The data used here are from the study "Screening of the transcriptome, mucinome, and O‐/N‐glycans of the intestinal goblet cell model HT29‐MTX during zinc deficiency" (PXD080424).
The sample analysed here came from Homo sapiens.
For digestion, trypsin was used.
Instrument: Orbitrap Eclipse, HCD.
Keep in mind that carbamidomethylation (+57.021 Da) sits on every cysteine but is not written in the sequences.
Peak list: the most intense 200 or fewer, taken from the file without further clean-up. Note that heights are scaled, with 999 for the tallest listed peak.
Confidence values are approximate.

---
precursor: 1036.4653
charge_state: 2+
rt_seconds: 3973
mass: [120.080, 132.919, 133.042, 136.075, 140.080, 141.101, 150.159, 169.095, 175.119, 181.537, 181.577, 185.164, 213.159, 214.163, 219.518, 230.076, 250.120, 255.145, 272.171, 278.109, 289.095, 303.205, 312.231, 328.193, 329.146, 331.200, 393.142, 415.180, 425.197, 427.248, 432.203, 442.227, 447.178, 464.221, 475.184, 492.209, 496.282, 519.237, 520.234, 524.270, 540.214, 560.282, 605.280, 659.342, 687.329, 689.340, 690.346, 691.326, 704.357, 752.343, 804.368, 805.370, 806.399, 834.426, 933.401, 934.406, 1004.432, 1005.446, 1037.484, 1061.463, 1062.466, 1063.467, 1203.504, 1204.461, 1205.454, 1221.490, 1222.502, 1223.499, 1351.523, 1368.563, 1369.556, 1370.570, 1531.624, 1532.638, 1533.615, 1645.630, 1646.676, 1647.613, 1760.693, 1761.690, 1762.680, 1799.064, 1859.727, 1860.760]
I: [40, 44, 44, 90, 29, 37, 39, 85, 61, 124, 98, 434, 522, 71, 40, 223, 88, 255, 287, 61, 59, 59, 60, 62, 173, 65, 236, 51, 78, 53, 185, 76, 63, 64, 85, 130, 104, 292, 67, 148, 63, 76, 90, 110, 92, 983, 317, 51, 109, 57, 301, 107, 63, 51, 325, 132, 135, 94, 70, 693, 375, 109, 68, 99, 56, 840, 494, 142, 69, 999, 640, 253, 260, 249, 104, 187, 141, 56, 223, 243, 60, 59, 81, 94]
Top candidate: VLVDNYFCGAEDGLSCPR
How sure: confident
Chemical formula: C88H134N24O30S2 | Monoisotopic mass: 2070.9139 Da | Matched intensity: 82% | Cleavages seen: 15 of 17 | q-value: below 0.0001 | Organism: Homo sapiens | Order not shown by the fragments: V1-L2, G13-L14
Assignments:
120.08	F immonium
133.04	C(cam) immonium
136.08	Y immonium
175.12	y1
185.16	a2
213.16	b2
214.16	b2 isotope
230.08	internal DN
255.15	y2-NH3
272.17	y2
289.10	internal CGA
312.23	b3
329.15	internal VDN
393.14	internal DNY
415.18	y3-NH3
427.25	b4
432.20	y3
442.23	internal LVDN
492.21	internal VDNY
519.24	y4
524.27	b5-NH3
687.33	b6-NH3
689.34	y6
690.35	y6 isotope
704.36	b6
804.37	y7
805.37	y7 isotope
933.40	y8
934.41	y8 isotope
1004.43	y9
1061.46	y10
1062.47	y10 isotope
1063.47	y10 2nd isotope
1203.50	y11-H2O
1204.46	y11-NH3
1205.45	y11-NH3 isotope
1221.49	y11
1222.50	y11 isotope
1223.50	y11 2nd isotope
1351.52	y12-NH3
1368.56	y12
1369.56	y12 isotope
1370.57	y12 2nd isotope
1531.62	y13
1532.64	y13 isotope
1760.69	y15
1761.69	y15 isotope
1762.68	y15 2nd isotope
1859.73	y16